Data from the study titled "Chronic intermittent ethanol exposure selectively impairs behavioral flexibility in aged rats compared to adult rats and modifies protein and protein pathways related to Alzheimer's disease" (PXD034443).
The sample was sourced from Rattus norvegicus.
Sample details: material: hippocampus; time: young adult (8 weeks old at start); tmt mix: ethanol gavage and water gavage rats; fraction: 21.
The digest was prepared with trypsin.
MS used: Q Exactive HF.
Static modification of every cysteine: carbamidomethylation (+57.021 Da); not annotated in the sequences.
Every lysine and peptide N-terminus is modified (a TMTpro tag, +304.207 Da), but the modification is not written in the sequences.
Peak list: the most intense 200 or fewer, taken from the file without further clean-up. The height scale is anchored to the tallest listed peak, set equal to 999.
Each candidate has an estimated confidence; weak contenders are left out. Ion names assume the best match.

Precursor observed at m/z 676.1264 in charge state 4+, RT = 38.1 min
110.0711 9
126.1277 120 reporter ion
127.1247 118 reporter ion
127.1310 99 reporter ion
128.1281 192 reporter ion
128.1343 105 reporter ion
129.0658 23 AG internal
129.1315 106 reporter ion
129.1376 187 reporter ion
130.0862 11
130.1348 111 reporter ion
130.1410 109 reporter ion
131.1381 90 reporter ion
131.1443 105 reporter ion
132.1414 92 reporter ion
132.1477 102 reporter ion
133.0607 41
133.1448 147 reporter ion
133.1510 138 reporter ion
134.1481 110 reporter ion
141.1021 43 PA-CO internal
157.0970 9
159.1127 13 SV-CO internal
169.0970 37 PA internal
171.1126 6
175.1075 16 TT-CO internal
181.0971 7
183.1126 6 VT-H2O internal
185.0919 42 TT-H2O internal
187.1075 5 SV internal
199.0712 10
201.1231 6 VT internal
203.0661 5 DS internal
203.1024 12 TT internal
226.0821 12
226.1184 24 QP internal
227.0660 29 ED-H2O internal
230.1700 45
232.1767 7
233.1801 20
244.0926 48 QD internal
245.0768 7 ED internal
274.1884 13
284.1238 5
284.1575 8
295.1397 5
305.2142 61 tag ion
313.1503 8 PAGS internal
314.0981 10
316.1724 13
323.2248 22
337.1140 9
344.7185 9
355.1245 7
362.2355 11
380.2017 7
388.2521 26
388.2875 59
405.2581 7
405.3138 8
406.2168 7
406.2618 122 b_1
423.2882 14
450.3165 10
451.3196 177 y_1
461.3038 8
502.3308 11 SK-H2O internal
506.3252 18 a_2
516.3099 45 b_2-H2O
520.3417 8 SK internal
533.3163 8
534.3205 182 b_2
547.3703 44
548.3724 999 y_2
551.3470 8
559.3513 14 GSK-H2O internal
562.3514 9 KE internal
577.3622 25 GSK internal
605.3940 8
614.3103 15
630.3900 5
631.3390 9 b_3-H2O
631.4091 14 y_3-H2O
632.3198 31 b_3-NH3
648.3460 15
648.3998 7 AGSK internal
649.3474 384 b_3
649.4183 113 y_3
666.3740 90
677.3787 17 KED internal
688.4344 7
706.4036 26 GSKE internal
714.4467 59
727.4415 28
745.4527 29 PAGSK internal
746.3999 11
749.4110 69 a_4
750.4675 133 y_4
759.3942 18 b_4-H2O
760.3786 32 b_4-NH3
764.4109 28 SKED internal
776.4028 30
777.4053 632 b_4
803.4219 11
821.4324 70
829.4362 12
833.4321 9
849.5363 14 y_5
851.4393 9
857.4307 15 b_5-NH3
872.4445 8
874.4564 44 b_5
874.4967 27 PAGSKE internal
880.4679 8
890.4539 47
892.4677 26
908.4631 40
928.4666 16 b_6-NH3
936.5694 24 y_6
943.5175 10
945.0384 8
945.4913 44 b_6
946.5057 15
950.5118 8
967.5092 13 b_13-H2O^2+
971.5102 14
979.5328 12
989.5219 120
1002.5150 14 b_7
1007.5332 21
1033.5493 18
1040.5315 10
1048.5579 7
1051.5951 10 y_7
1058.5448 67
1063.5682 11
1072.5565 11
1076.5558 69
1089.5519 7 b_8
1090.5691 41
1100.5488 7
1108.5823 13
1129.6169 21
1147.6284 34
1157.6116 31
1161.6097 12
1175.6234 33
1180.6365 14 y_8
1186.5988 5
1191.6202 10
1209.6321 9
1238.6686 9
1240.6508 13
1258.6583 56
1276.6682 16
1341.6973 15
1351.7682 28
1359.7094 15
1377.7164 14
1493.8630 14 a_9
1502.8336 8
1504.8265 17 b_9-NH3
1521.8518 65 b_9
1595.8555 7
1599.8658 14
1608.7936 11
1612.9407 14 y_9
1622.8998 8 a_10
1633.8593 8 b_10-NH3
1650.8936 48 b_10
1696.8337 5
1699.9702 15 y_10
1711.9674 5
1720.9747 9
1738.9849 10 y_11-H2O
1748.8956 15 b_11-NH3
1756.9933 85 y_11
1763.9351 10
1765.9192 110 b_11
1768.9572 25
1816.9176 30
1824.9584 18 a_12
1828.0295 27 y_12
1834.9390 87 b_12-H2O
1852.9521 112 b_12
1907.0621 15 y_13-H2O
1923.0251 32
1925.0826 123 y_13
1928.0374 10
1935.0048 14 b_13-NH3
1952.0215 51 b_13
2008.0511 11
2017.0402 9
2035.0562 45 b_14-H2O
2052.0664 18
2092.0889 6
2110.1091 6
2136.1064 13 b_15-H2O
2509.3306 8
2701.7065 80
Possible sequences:
1) TQDQPAGSKEDSVTTPK (prob. 99%)
Molecular formula: C97[13C]21H196N24[15N]6O40
Theoretical neutral mass: 2700.4752 Da
Precursor mass error: +0.5 ppm
Matched intensity: 76%
Bond coverage: 16 of 16
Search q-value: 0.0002
Protein: Rho GTPase activating protein 23 (Arhgap23, F1M2D4)
Protein positions: 895-911
Residues the ladder does not order: none